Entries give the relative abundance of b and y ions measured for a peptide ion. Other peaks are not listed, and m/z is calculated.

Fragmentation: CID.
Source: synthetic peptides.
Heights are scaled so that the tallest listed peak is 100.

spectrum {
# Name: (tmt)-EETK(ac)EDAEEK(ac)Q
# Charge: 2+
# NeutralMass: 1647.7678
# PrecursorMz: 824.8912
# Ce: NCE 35
MZ  abundance %  Annotation
317.182  93  y2+
359.213  3  b1+
444.729  4  b5++
446.225  46  y3+
488.255  3  b2+
502.243  2  b6++
537.761  3  b7++
575.267  28  y4+
581.267  5  y9++
589.303  5  b3+
602.283  38  b8++
645.788  6  y10++
646.304  28  y5+
666.804  51  b9++
759.409  82  b4+
761.331  81  y6+
888.451  53  b5+
890.374  48  y7+
1003.478  42  b6+
1060.479  2  y8+
1074.515  100  b7+
1161.527  2  y9+
1203.558  83  b8+
1290.570  1  y10+
1332.600  73  b9+
1502.706  19  b10+
}

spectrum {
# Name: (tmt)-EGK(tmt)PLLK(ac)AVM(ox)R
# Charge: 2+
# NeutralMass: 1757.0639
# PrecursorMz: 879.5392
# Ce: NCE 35
MZ  abundance %  Annotation
322.154  1  y2+
359.213  13  b1+
416.234  2  b2+
492.260  3  y4+
493.297  3  y8++
548.860  2  b6++
633.913  8  b7++
662.365  6  y5+
669.431  32  b8++
671.926  5  y9++
700.436  39  y10++
718.966  23  b9++
773.492  54  b3+
775.449  12  y6+
792.483  23  b10++
870.545  100  b4+
888.534  1  y7+
983.629  5  b5+
985.586  32  y8+
1096.713  6  b6+
1266.819  8  b7+
1337.856  6  b8+
1342.844  1  y9+
1399.866  9  y10+
1436.924  4  b9+
1583.959  14  b10+
}

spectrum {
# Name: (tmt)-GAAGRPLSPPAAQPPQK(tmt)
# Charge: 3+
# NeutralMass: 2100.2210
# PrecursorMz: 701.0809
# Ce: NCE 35
MZ  abundance %  Annotation
252.671  2  y2++
287.192  5  b1+
301.197  32  y3++
321.698  7  b5++
349.724  93  y4++
358.229  6  b2+
370.224  1  b6++
376.276  42  y1+
426.766  4  b7++
429.266  8  b3+
470.282  21  b8++
484.790  2  y7++
486.287  10  b4+
504.334  60  y2+
518.809  2  b9++
533.316  2  y8++
567.335  13  b10++
581.843  38  y9++
601.387  100  y3+
602.854  49  b11++
625.359  12  y10++
638.372  58  b12++
642.388  7  b5+
681.901  10  y11++
698.440  4  y4+
730.427  4  y12++
739.441  1  b6+
750.928  30  b14++
799.454  3  b15++
808.478  4  y13++
826.498  9  y5+
836.988  11  y14++
852.525  3  b7+
863.484  16  b16++
872.507  20  y15++
897.536  9  y6+
908.026  6  y16++
939.557  19  b8+
968.573  7  y7+
1065.625  4  y8+
1162.678  13  y9+
1204.700  5  b11+
1249.710  5  y10+
1275.737  20  b12+
1403.796  50  b13+
1459.847  4  y12+
}

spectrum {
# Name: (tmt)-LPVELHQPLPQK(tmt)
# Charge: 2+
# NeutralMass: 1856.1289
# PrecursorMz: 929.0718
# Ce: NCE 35
MZ  abundance %  Annotation
343.254  14  b1+
376.276  14  y1+
440.307  2  b2+
504.334  2  y2+
523.813  1  b7++
538.824  2  y7++
539.375  5  b3+
595.366  1  y8++
601.387  72  y3+
628.882  2  b9++
659.888  1  y9++
668.418  25  b4+
677.408  1  b10++
714.471  6  y4+
741.438  3  b11++
757.948  44  y11++
781.502  24  b5+
811.524  100  y5+
918.561  11  b6+
939.582  3  y6+
1046.620  59  b7+
1076.641  20  y7+
1143.672  3  b8+
1189.725  12  y8+
1256.756  26  b9+
1318.768  4  y9+
1481.868  4  b11+
1514.889  26  y11+
}

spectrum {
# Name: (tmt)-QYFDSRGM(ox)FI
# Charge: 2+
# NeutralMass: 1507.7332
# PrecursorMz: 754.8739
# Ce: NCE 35
MZ  abundance %  Annotation
358.229  6  b1+
513.764  6  b6++
689.327  6  b9++
726.360  59  y6+
783.387  100  b4+
1151.519  6  y9+
}

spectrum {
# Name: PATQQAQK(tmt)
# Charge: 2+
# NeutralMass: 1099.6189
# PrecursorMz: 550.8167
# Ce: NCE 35
MZ  abundance %  Annotation
169.097  4  b2+
270.145  9  b3+
352.219  7  y4++
376.276  68  y1+
398.203  25  b4+
416.248  10  y5++
466.772  40  y6++
502.290  13  y7++
504.334  79  y2+
526.262  36  b5+
575.371  100  y3+
597.299  23  b6+
703.430  69  y4+
725.358  20  b7+
831.489  17  y5+
932.536  12  y6+
}

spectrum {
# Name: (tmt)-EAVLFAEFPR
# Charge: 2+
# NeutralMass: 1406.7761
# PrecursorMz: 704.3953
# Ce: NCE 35
MZ  abundance %  Annotation
272.172  9  y2+
359.213  30  b1+
383.698  5  y6++
419.240  86  y3+
430.250  30  b2+
489.774  2  y8++
529.318  46  b3+
548.283  6  y4+
619.320  20  y5+
642.402  49  b4+
766.388  25  y6+
789.471  30  b5+
860.508  28  b6+
879.472  40  y7+
978.541  22  y8+
989.551  100  b7+
1049.578  43  y9+
1136.619  33  b8+
1233.672  3  b9+
}

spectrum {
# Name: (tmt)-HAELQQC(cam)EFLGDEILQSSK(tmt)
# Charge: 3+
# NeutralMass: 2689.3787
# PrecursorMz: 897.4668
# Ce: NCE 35
MZ  abundance %  Annotation
367.229  2  b1+
376.276  23  y1+
404.729  2  b5++
438.266  3  b2+
463.308  29  y2+
468.759  5  b6++
548.774  4  b7++
550.340  48  y3+
567.309  9  b3+
603.332  3  y9++
613.295  27  b8++
659.874  2  y10++
678.398  55  y4+
680.393  13  b4+
686.829  60  b9++
733.409  4  y11++
743.372  34  b10++
771.882  18  b11++
791.482  58  y5+
797.930  1  y12++
808.451  15  b5+
829.396  51  b12++
877.945  3  y13++
904.567  11  y6+
936.510  27  b6+
941.975  7  y14++
950.459  100  b14++
1006.004  2  y15++
1007.001  85  b15++
1033.609  8  y7+
1062.546  7  y16++
1071.030  75  b16++
1096.541  7  b7+
1114.546  42  b17++
1148.636  10  y8+
1158.062  15  b18++
1162.586  2  y18++
1205.657  20  y9+
1225.583  8  b8+
1318.742  4  y10+
1372.652  6  b9+
1465.810  2  y11+
1485.736  5  b10+
}

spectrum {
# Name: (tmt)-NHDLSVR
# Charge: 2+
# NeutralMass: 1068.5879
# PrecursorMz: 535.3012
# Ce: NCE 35
MZ  abundance %  Annotation
175.119  7  y1+
274.187  1  y2+
344.213  7  b1+
355.195  4  b4++
361.219  3  y3+
363.698  1  y6++
398.711  7  b5++
448.245  2  b6++
474.303  100  y4+
481.272  5  b2+
589.330  6  y5+
596.299  96  b3+
709.383  5  b4+
726.389  7  y6+
796.415  6  b5+
895.484  9  b6+
}

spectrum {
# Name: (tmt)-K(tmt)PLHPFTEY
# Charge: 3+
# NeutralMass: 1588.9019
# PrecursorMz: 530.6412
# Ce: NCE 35
MZ  abundance %  Annotation
182.081  2  y1+
294.218  2  b1++
399.286  3  b3++
412.171  4  y3+
453.721  11  y7++
467.816  100  b4++
502.248  1  y8++
516.342  3  b5++
589.876  18  b6++
640.400  5  b7++
656.293  16  y5+
704.921  20  b8++
}

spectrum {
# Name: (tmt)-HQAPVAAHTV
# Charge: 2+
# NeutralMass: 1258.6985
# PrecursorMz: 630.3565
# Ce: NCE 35
MZ  abundance %  Annotation
356.193  8  y3+
367.229  5  b1+
381.727  1  b5++
417.245  9  b6++
427.230  5  y4+
447.246  3  y9++
452.764  16  b7++
495.288  5  b2+
498.267  8  y5+
521.293  64  b8++
566.325  63  b3+
571.817  100  b9++
597.336  9  y6+
694.388  6  y7+
762.446  12  b5+
765.425  2  y8+
833.483  13  b6+
893.484  2  y9+
904.520  43  b7+
1041.579  2  b8+
}